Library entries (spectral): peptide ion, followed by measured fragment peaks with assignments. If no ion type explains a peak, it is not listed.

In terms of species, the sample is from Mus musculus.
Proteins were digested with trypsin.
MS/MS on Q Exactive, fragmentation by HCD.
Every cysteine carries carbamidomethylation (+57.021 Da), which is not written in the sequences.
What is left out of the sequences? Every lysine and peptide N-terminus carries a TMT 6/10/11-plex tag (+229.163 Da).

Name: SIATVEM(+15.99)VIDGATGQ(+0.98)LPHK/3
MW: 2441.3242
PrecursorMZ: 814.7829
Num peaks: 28
102.0553 8 immonium E
110.0716 11 immonium H
201.1232 7 internal TV
230.1700 46 whole tag
235.1187 13 internal PH
257.1709 29 y2(2+)
259.0748 8 internal EM(+15.99)-H2O
277.0849 20 internal EM(+15.99)
305.6971 23 y3(2+)
317.2019 8 b1
376.1541 8 internal VEM(+15.99)
376.2754 81 y1
430.2862 14 b2
501.3234 21 b3
513.3343 35 y2
584.3596 17 b4-H2O
602.3705 44 b4
610.3868 100 y3
683.4285 17 b5-H2O
701.4388 36 b5
723.4714 7 y4
830.4835 37 b6
909.5349 8 y6
913.5189 20 b7-CH4SO
977.5164 18 b7
1010.5806 8 y7
1012.5857 7 b8-CH4SO
1076.5875 8 b8
Confidence in the match: very likely, 95%